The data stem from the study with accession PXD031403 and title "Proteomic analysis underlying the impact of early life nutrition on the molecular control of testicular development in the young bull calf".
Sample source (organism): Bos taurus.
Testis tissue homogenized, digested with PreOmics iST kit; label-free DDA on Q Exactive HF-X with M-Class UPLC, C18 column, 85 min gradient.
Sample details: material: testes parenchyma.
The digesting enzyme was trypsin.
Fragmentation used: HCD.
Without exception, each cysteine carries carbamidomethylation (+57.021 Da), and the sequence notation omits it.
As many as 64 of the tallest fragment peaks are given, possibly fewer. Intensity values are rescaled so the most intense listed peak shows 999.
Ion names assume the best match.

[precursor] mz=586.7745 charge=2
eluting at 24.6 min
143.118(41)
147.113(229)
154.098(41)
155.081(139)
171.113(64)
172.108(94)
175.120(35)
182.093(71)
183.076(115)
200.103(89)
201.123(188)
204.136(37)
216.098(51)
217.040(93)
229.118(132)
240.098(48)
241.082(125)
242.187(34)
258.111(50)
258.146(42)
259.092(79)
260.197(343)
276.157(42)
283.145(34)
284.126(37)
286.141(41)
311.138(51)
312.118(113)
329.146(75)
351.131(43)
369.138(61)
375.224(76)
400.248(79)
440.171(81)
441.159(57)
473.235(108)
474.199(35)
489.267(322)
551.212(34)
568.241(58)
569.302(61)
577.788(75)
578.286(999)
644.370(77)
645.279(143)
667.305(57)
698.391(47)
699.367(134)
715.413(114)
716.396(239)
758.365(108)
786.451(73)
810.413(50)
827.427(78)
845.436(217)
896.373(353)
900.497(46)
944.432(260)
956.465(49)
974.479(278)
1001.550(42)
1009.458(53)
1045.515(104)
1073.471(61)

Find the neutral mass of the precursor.
Computed: 1171.534 Da. Method: (m/z − 1.00728) × 2.

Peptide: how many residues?
12 residues.

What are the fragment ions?
147.113  y1 +K
204.136  y2 +G
473.235  y5 +GPD
645.279  y7 +GD
758.365  y8 +L
944.432  y10 +GE
1073.471  y11 +E
229.118  b2 +VE
286.141  b3 +G
201.123  a2
258.146  a3

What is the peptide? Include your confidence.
{"VEGELGDGPDGK": "secure"}

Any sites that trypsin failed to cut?
No missed sites.